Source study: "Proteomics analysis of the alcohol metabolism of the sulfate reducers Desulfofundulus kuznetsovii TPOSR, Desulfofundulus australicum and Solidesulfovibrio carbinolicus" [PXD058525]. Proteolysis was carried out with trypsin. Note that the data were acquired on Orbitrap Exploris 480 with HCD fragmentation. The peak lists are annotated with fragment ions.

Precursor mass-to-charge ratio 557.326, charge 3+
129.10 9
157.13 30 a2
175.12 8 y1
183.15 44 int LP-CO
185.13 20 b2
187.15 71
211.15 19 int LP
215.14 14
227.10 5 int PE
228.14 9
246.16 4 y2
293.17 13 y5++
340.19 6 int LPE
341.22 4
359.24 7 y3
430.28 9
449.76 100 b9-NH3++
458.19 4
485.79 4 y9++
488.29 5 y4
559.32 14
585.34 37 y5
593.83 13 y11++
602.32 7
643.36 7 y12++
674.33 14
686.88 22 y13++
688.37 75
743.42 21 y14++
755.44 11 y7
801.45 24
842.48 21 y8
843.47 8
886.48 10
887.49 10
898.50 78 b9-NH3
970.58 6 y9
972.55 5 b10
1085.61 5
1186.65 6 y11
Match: ALLSVTDKSGLPELAR (99%)
Formula: C73H128N20O24 | Monoisotopic mass: 1668.9410 Da | Matched intensity: 63% | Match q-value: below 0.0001
Probably mixed in: TIPIEEALAR, 2+, precursor 556.82. Ions: 215.14 (b2) | 430.28 (y4) | 559.32 (y5) | 688.37 (y6) | 801.45 (y7)